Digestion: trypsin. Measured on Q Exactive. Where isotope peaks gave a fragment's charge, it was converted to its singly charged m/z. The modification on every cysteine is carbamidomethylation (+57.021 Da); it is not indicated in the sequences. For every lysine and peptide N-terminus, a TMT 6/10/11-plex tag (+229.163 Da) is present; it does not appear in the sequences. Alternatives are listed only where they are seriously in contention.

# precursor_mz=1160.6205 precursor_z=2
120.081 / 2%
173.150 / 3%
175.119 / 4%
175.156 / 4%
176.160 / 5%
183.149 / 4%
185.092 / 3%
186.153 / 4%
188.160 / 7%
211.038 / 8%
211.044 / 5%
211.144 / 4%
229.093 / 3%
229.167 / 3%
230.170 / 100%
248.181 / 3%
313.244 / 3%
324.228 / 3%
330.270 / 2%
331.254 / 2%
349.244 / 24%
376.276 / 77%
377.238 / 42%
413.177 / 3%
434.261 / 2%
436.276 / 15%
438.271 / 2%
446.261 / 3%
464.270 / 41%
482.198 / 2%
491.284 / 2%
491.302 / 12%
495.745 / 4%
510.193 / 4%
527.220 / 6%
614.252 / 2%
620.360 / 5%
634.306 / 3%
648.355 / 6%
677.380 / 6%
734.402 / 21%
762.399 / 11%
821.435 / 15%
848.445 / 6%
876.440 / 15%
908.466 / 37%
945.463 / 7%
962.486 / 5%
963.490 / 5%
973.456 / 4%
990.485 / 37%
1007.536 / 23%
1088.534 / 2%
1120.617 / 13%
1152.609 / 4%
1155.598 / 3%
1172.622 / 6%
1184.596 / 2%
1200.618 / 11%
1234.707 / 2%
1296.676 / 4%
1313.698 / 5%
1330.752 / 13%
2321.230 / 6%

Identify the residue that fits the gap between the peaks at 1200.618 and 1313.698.
The difference is 113.080, which corresponds to leucine or isoleucine (L/I), residue mass 113.084.

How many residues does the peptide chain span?
The peptide has 17 residues.

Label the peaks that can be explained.
tag ion 230.170, y1 376.276, b1 377.238, b2 464.270, y6 908.466, b7 990.485, a1 349.244, y7 1007.536, y4 734.402, y5 821.435, b6 876.440, a2 436.276, y10 1330.752, y8 1120.617, y2 491.302, b5 762.399, b9 1200.618, b4 648.355, a6 848.445, a9 1172.622, y3 677.380, int PSNNN 527.220, a4 620.360, y16-H2O^2 963.490, b10 1313.698, a7 962.486, b7-NH3 973.456, int PI-CO 183.149, b10-NH3 1296.676, int PI 211.144, int PII 324.228, b2-H2O 446.261, int PSNN 413.177, int NN 229.093, int SP 185.092, int NPII 438.271, immonium F 120.081

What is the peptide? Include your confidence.
FSPSNNNPIIVSSGWDK
Estimated confidence: very high, 99%

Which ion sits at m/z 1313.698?
m/z 1313.698 is assigned as b10, that is, the first 10 residues (FSPSNNNPII), charge 1+.

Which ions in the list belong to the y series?
y1, y2, y3, y4, y5, y6, y7, y8 and y10.